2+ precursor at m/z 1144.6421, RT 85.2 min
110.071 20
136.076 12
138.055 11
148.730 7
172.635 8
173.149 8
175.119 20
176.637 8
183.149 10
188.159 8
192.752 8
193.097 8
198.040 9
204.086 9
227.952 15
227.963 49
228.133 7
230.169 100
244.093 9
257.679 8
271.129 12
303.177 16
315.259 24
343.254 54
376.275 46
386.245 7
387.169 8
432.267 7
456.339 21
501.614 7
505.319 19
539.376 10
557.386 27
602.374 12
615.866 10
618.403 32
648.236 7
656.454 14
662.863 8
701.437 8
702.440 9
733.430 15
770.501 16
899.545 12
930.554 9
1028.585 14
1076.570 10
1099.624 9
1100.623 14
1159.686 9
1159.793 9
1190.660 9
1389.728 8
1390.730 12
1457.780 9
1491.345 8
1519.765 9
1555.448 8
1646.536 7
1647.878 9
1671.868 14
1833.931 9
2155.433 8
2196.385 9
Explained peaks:
230.169: whole tag
343.254: b1
376.275: y1
618.403: y3
557.386: b3
315.259: a1
456.339: b2
505.319: y2
770.501: b5
733.430: y4
656.454: b4
1028.585: b7
899.545: b6
1390.730: y10 isotope
1076.570: y7
539.376: b3-H2O
1099.624: b8
1389.728: y10
Peptide: (+229.16)-LLTVNEEALDEVDLEK(+229.16)
Conf.: highly likely, 90%
Mods: a TMT 6/10/11-plex tag on the N-terminus and a TMT 6/10/11-plex tag on K16 | Chemical formula: C95[13C]8H172N20[15N]2O35 | Monoisotopic mass: 2287.2565 Da | Precursor error: +5.8 ppm | Bonds covered: 13 of 15 | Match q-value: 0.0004 | Protein: Uncharacterized protein CG45076 (CG45076, C0HK92) | Location: 317-332

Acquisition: The specimen is from Drosophila melanogaster. Sample details: material: embryos; time: 18-24 h after egg laying; extract: anti-HA immunoprecipitation; mixed conditions: BRWD3-HA IP and Oregon-R control IP, 3 replicates each. Protease: trypsin. Peptides were fragmented with HCD and the spectra were recorded on Orbitrap Fusion.